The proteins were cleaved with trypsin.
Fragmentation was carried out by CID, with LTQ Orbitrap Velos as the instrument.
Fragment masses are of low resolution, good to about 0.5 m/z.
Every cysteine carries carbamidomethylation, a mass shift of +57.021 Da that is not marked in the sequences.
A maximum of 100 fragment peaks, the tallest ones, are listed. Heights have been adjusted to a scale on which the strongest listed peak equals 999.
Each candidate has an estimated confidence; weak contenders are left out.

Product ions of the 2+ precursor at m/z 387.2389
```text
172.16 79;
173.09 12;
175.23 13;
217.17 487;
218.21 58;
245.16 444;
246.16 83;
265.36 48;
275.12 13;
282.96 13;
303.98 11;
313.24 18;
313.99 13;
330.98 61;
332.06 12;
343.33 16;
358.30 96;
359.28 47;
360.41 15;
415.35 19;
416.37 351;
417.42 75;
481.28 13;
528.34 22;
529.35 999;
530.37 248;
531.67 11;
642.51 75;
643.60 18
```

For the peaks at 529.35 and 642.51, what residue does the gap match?
Gap 113.16: leucine or isoleucine (L/I), residue mass 113.08.

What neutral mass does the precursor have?
Applying (m/z − 1.00728) × 2 yields 772.463 Da.

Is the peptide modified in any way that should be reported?
No, there is none to report.

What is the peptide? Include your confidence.
MLIGLAR (almost certain)

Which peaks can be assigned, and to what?
529.35 = y5; 217.17 = a2; 245.16 = b2; 416.37 = y4; 530.37 = y5 M+1; 358.30 = b3; 246.16 = y2; 417.42 = y4 M+1; 642.51 = y6; 265.36 = y5(2+); 359.28 = y3; 528.34 = b5; 643.60 = y6 M+1; 360.41 = y3 M+1

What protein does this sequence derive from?
RAN binding protein 17 (RANBP17, A0A4X1U598), residues 736 to 742 (shared; other genes: 3).

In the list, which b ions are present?
b2, b3 and b5.